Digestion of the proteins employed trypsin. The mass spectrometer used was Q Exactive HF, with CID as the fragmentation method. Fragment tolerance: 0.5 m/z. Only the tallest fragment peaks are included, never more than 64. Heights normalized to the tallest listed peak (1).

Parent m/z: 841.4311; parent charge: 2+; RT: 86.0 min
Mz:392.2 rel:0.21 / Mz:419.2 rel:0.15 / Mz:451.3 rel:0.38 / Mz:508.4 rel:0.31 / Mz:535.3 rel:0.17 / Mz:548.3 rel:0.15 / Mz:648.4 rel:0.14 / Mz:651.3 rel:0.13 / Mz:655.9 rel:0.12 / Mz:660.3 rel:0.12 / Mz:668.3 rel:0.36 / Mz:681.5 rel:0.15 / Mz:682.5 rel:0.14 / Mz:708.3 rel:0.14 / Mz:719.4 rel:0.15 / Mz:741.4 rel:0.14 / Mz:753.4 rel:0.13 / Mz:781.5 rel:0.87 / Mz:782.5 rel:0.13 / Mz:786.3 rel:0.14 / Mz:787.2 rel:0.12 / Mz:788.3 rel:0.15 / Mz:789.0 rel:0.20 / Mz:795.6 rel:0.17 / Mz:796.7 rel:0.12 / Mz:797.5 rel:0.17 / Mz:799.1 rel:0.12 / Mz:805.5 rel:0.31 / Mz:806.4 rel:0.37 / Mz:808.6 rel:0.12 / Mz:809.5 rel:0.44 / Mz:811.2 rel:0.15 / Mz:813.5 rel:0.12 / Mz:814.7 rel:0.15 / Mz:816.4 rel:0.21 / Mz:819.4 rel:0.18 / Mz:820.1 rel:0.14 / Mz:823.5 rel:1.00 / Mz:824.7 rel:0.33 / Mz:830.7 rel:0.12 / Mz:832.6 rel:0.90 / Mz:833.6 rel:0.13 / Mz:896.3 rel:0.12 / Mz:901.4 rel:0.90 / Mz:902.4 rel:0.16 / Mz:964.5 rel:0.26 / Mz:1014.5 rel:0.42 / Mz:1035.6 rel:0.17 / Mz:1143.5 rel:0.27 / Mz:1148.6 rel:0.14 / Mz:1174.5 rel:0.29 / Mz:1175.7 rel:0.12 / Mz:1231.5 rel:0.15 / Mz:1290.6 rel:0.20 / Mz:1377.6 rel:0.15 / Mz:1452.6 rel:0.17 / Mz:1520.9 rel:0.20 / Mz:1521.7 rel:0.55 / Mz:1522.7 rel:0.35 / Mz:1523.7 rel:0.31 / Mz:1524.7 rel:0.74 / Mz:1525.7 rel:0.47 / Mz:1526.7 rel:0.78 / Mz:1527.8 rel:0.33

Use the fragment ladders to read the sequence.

The precursor m/z of 841.4311 at charge 2+ translates to a neutral mass of 1680.848 Da.

y ladder, starting at 19.018 for water plus a proton, read from the C-terminus:
y1 451.3: +432.3 = K(+304.21)
y2 508.4: +57.1 = G
y3 668.3: +159.9 = C(+57.02)
y4 781.5: +113.2 = L/I
y5 896.3: +114.8 = D
y7 1143.5: +247.2 = tentatively C(+57.02) + S, order unknown
y8 1290.6: +147.1 = F
What is left from the last y ion to MH+: 391.3 = S with the terminal +304.21

Starting from a proton (1.007), the b series reads from the N-terminus:
b1 392.2: +391.2 = S with the terminal +304.21
b? 786.3: +394.1 = a gap of unknown composition
b? 901.4: +115.1 = D
b? 1014.5: +113.1 = L/I
b? 1174.5: +160.0 = C(+57.02)
b? 1231.5: +57.0 = G
Taking water and the last b ion from MH+ leaves 432.3 = K(+304.21)

These steps get as far as [+304.2071]-SF[247.2]DLC[+57.0215]GK[+304.2071], leaving the gaps open. L = Leu or Ile.

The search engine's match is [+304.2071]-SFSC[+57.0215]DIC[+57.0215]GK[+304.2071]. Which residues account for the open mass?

247.2: SC[+57.0215], 247.063 by calculation
Whole peptide: calculated 1680.846 Da, measured 1680.848.

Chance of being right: 99%
Interpreted peaks:
m/z 392.2: b1
m/z 451.3: y1
m/z 508.4: y2
m/z 651.3: y3-NH3
m/z 668.3: y3
m/z 781.5: y4
m/z 782.5: y4 13C
m/z 786.3: b4
m/z 832.6: prec-H2O^2
m/z 896.3: y5
m/z 901.4: b5
m/z 902.4: b5 13C
m/z 1014.5: b6
m/z 1143.5: y7
m/z 1174.5: b7
m/z 1175.7: b7 13C
m/z 1231.5: b8
m/z 1290.6: y8